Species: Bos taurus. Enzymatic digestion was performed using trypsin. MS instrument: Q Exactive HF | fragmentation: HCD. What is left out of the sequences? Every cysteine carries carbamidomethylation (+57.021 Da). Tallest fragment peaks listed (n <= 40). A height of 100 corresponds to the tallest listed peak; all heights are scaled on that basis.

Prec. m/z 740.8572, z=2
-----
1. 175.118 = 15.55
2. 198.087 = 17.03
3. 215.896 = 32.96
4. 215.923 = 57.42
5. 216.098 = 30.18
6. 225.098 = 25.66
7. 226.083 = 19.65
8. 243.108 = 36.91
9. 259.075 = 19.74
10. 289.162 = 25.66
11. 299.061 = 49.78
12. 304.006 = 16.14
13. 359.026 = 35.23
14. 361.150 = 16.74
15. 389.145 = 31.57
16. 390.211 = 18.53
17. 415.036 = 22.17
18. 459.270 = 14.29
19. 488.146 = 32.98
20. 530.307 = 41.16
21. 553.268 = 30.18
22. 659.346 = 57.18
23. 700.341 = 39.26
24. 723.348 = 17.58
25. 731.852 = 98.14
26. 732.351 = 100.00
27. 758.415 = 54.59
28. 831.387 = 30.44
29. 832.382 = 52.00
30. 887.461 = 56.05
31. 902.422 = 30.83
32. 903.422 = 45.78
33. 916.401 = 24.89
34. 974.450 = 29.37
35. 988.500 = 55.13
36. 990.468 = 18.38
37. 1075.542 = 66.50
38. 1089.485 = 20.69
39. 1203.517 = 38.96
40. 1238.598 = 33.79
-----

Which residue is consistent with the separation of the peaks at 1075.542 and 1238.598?
A residue mass of 163.063, that of tyrosine (Y), matches the observed gap of 163.056.

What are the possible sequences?
QNYSTEVEAAVNR
Confidence: 0.99
Runners-up: n/a

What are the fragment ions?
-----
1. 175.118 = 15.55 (y1)
2. 198.087 = 17.03 (unassigned)
3. 215.896 = 32.96 (unassigned)
4. 215.923 = 57.42 (unassigned)
5. 216.098 = 30.18 (unassigned)
6. 225.098 = 25.66 (b2-H2O)
7. 226.083 = 19.65 (b2-NH3)
8. 243.108 = 36.91 (b2)
9. 259.075 = 19.74 (unassigned)
10. 289.162 = 25.66 (y2)
11. 299.061 = 49.78 (unassigned)
12. 304.006 = 16.14 (unassigned)
13. 359.026 = 35.23 (unassigned)
14. 361.150 = 16.74 (unassigned)
15. 389.145 = 31.57 (b3-NH3)
16. 390.211 = 18.53 (unassigned)
17. 415.036 = 22.17 (unassigned)
18. 459.270 = 14.29 (y4)
19. 488.146 = 32.98 (unassigned)
20. 530.307 = 41.16 (y5)
21. 553.268 = 30.18 (unassigned)
22. 659.346 = 57.18 (y6)
23. 700.341 = 39.26 (unassigned)
24. 723.348 = 17.58 (unassigned)
25. 731.852 = 98.14 (prec-H2O^2)
26. 732.351 = 100.00 (prec-NH3^2)
27. 758.415 = 54.59 (y7)
28. 831.387 = 30.44 (unassigned)
29. 832.382 = 52.00 (unassigned)
30. 887.461 = 56.05 (y8)
31. 902.422 = 30.83 (unassigned)
32. 903.422 = 45.78 (unassigned)
33. 916.401 = 24.89 (unassigned)
34. 974.450 = 29.37 (unassigned)
35. 988.500 = 55.13 (y9)
36. 990.468 = 18.38 (unassigned)
37. 1075.542 = 66.50 (y10)
38. 1089.485 = 20.69 (unassigned)
39. 1203.517 = 38.96 (unassigned)
40. 1238.598 = 33.79 (y11)
-----
Another precursor seems to contribute: EM[Oxidation]NDAAMFYTNR, charge 2, m/z 739.81; its peaks: 390.211 y3, 700.341 y5, 831.387 y6, 902.422 y7